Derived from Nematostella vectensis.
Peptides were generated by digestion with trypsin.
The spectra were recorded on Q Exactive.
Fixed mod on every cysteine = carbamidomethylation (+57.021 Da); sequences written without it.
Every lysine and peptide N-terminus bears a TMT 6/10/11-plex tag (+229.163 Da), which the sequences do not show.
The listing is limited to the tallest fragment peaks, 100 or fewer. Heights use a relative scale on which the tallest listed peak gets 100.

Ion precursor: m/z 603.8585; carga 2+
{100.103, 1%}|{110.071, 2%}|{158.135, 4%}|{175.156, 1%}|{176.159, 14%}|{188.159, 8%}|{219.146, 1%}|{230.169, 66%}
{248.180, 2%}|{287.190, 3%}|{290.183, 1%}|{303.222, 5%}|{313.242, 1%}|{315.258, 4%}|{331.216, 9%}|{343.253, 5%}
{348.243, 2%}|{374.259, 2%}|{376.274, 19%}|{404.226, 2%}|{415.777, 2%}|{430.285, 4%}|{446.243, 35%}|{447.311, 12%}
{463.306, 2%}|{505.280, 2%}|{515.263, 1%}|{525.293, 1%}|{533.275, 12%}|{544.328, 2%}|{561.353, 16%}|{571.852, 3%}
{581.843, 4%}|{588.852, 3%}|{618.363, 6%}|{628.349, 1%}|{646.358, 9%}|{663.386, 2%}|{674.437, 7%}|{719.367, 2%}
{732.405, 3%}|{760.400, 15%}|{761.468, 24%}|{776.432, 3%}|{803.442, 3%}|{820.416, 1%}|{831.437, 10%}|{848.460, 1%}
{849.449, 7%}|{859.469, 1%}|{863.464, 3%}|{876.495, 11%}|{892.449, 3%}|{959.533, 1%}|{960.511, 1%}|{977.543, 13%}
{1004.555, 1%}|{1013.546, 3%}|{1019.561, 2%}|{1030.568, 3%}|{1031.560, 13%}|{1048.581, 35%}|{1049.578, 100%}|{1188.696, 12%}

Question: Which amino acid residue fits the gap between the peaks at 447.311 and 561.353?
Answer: For a gap of 114.042, the match is asparagine (N), with residue mass 114.043.

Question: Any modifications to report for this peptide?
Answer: No.

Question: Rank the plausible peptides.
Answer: TDSLNAK (secure, 99%)

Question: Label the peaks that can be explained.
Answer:
376.274  y1
447.311  y2
561.353  y3
674.437  y4
761.468  y5
876.495  y6
331.216  b1
446.243  b2
533.275  b3
646.358  b4
760.400  b5
831.437  b6
430.285  y2-NH3
544.328  y3-NH3
859.469  y6-NH3
515.263  b3-H2O
628.349  b4-H2O
303.222  a1
505.280  a3
618.363  a4
732.405  a5
803.442  a6
230.169  whole tag

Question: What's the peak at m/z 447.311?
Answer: It is y2 at m/z 447.311: the last 2 residues (AK), charge 1+.

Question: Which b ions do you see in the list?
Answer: b1, b2, b3, b4, b5 and b6.

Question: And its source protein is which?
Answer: Uncharacterized protein (NEMVEDRAFT_v1g134994, A7SW91), residues 55 to 61.